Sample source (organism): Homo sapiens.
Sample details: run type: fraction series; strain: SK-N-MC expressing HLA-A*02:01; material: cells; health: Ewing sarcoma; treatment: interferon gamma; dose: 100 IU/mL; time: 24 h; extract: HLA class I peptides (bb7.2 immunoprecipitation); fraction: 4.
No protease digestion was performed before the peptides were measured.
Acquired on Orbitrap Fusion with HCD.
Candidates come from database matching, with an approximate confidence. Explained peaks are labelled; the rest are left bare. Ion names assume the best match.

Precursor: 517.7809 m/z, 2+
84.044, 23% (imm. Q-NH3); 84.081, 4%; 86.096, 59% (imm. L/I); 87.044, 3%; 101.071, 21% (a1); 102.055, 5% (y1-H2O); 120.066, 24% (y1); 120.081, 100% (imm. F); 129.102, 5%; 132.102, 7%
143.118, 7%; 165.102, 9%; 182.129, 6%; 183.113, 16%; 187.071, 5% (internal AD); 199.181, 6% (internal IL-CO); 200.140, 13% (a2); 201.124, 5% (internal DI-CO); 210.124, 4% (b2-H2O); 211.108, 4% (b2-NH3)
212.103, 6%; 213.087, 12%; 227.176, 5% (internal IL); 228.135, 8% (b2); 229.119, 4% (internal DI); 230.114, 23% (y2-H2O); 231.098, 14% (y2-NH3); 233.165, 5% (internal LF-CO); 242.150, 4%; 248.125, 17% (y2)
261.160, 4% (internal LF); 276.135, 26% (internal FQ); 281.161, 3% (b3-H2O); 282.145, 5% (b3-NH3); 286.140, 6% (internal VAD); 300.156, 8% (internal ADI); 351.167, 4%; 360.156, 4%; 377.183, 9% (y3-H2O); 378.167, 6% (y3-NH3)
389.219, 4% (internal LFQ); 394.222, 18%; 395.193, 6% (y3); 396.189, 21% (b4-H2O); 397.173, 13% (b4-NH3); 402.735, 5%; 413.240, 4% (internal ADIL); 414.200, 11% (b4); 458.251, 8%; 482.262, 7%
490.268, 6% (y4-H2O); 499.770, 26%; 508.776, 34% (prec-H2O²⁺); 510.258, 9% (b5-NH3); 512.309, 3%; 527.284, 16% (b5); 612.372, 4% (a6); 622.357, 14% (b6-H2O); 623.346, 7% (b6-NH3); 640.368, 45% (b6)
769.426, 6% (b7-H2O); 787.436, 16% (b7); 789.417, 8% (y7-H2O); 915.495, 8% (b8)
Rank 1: QVADILFQT, probability 99%
Modified residues: none; Molecular formula: C47H75N11O15; Theoretical neutral mass: 1033.5444 Da; Matched intensity: 81%; Bonds covered: 6 of 8; Organism: Homo sapiens; Neutral mass: 1033.547 Da; Stretches of unproven order: Q1-V2, A3-D4